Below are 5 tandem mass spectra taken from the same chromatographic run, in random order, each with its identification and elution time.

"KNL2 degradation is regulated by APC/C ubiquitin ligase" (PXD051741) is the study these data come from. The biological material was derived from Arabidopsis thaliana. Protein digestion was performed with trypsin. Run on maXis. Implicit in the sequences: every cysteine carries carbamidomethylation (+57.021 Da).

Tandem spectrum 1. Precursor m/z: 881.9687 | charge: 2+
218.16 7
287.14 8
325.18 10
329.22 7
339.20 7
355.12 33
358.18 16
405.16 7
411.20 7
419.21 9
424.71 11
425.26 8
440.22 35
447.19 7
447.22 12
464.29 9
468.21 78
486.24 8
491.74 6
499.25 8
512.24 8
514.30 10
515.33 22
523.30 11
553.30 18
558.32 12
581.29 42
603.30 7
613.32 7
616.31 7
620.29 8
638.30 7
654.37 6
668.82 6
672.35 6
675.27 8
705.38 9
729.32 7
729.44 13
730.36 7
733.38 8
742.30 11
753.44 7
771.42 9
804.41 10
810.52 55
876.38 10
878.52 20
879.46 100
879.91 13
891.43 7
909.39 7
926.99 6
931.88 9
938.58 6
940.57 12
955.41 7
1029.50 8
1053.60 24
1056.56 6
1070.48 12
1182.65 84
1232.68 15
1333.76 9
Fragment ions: y(4) at 515.33; y(7) +PVV at 810.52; y(8) +Q at 938.58; y(9) +D at 1053.60; y(10) +E at 1182.65; b(3) +(-17.03)-QEN at 355.12; b(4) +L at 468.21; b(5) +I at 581.29; a(4) at 440.22; a(5) at 553.30
Peptide: (-17.03)-QENLIEDQPVVNLLR
Match confidence: very high, 99%
Recorded at 72.7 min

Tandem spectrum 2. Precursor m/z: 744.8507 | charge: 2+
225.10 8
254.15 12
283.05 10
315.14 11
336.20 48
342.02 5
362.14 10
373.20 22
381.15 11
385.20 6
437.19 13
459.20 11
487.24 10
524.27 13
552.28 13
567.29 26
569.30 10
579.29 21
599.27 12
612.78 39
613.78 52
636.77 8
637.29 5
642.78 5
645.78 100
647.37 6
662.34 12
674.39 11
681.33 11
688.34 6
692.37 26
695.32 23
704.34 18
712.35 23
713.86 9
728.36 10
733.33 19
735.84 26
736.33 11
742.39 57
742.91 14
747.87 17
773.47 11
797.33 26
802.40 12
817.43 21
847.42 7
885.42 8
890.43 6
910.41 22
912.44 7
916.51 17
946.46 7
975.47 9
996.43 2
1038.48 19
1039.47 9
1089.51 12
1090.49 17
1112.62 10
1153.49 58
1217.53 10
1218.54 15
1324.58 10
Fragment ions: y(5) at 637.29; y(6) +C at 797.33; y(7) +L at 910.41; y(8) +Q at 1038.48; y(9) +D at 1153.49; y(10) 2+ +H at 645.78; y(11) 2+ +V at 695.32; b(3) +VVH at 336.20; b(5) +DQ at 579.29; b(6) +L at 692.37; y(6)-CH4SO at 733.33; y(10)-CH4SO 2+ at 613.78; y(10)-H2O 2+ at 636.77; parent-H2O 2+ at 735.84; parent-NH3 2+ at 736.33; int HDQ at 381.15
Peptide: VVHDQLCSM(+15.99)VER
Match confidence: very high, 99%
Recorded at 21.0 min

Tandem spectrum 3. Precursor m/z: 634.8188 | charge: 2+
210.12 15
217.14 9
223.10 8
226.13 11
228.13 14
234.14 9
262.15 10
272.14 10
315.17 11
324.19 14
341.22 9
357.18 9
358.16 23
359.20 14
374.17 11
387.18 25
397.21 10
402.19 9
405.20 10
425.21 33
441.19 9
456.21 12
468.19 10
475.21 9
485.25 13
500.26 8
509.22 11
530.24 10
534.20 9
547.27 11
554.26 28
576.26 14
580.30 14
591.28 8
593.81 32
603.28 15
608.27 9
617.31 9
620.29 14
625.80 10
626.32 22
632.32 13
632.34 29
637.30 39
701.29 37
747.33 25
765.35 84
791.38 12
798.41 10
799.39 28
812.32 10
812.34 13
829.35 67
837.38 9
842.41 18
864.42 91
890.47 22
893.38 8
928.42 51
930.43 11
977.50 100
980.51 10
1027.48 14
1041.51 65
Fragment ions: y(2) +SR at 262.15; y(3) +Y at 425.21; y(4) +E at 554.26; y(5) +M(+15.99) at 701.29; y(6) +Q at 829.35; y(7) +V at 928.42; y(8) +I at 1041.51; b(2) +QV at 228.13; b(3) +I at 341.22; y(5)-CH4SO at 637.30; y(6)-CH4SO at 765.35; y(6)-NH3 at 812.32; y(7)-CH4SO at 864.42; y(7)-NH3 2+ at 456.21; y(8)-CH4SO at 977.50; b(2)-H2O at 210.12; b(3)-NH3 at 324.19
Peptide: QVIVQM(+15.99)EYSR
Match confidence: very high, 99%
Recorded at 25.6 min

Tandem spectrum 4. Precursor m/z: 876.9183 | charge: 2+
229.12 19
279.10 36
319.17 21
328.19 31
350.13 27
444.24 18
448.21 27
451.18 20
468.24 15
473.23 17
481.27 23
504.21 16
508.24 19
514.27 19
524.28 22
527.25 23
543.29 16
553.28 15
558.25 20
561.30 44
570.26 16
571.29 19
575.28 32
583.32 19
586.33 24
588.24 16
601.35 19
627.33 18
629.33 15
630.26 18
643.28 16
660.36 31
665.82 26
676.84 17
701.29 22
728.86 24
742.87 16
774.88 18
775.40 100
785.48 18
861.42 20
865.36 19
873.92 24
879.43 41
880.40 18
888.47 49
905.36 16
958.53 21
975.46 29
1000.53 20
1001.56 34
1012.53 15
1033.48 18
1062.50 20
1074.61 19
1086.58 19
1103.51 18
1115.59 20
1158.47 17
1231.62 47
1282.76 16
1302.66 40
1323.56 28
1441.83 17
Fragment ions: y(3) +GSR at 319.17; y(4) +E at 448.21; y(5) +I at 561.30; y(6) +V at 660.36; y(7) +D at 775.40; y(8) +I at 888.47; y(9) +L at 1001.56; y(11) +DD at 1231.62; y(12) +A at 1302.66; b(2) +YD at 279.10; b(3) +A at 350.13; b(4) +T at 451.18; b(8) at 865.36; y(5)-H2O at 543.29; y(14)-H2O 2+ at 728.86; b(5)-H2O at 504.21; int IDV at 328.19
Peptide: YDATADDLIDVIEGSR
Match confidence: very high, 99%
Recorded at 67.4 min

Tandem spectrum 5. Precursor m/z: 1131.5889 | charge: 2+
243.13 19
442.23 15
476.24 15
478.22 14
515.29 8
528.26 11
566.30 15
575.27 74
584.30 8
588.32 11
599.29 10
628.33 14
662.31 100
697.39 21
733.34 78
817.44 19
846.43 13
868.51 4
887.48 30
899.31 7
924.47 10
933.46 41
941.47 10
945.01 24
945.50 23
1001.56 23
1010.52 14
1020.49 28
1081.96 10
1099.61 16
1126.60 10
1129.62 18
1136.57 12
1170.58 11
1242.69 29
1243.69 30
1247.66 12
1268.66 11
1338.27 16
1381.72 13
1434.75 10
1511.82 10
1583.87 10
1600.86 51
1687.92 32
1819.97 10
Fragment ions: y(4) at 478.22; y(5) +P at 575.27; y(6) +S at 662.31; y(7) +A at 733.34; y(8) +L at 846.43; y(9) +S at 933.46; y(10) +S at 1020.49; y(14) at 1434.75; y(18) 2+ at 945.01; y(19) 2+ +M at 1010.52; b(2) +EI at 243.13; b(5) +MPI at 584.30; b(6) +L at 697.39; b(10) at 1129.62; b(11) +I at 1242.69; b(15) at 1600.86; b(16) +S at 1687.92; y(17)-H2O 2+ at 887.48; b(5)-H2O at 566.30; b(14)-H2O at 1511.82; b(11) iso1 at 1243.69
Peptide: EIMPILMSTLISSLASPSSER
Match confidence: very high, 99%
Recorded at 84.1 min